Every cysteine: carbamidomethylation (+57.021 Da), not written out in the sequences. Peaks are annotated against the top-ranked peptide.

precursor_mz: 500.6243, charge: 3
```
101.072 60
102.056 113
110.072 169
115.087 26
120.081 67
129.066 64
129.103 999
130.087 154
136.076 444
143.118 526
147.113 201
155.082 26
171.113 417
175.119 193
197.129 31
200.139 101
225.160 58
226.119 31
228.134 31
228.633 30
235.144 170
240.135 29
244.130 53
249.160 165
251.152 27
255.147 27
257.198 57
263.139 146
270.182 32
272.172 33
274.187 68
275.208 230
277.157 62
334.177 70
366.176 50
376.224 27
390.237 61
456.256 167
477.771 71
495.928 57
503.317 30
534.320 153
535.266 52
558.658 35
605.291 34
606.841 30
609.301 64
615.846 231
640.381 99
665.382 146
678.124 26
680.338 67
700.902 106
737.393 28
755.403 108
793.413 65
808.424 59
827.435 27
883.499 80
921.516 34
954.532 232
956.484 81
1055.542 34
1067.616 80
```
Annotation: y1 +K (147.113); y2 +K (275.208); y3 +D (390.237); y4 +L (503.317); y5 +H (640.381); y6 +D (755.403); y7 +K (883.499); y8 +A (954.532); y8²⁺ (477.771); y9 +I (1067.616); y9²⁺ (534.320); y10²⁺ +Y (615.846); y11²⁺ +V (665.382); y12²⁺ +A (700.902); b2 +VA (171.113); b3 +V (270.182); y1-H2O (129.103); y1-NH3 (130.087); y2-H2O (257.198); y6-H2O (737.393); y10-H2O²⁺ (606.841); a2 (143.118); AK internal (200.139); VY-CO internal (235.144); KD internal (244.130); YI-CO internal (249.160); HL internal (251.152); VY internal (263.139); YI internal (277.157); AVY internal (334.177); DHL internal (366.176); VYI internal (376.224); immonium H (110.072); immonium Y (136.076)
Match: VAVYIAKDHLDKK - very strong
Modified residues: none
Bonds covered: 12 of 12
Organism: Homo sapiens
Precursor neutral mass: 1498.851 Da
Order not shown by the fragments: none

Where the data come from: Sampled organism(s): Homo sapiens. Sample details: material: peripheral blood mononuclear cells; treatment: inflammatory stimulation plus dexamethasone; extract: cytoplasmic proteins. Protease for the digest: trypsin. Method used for fragmentation: HCD.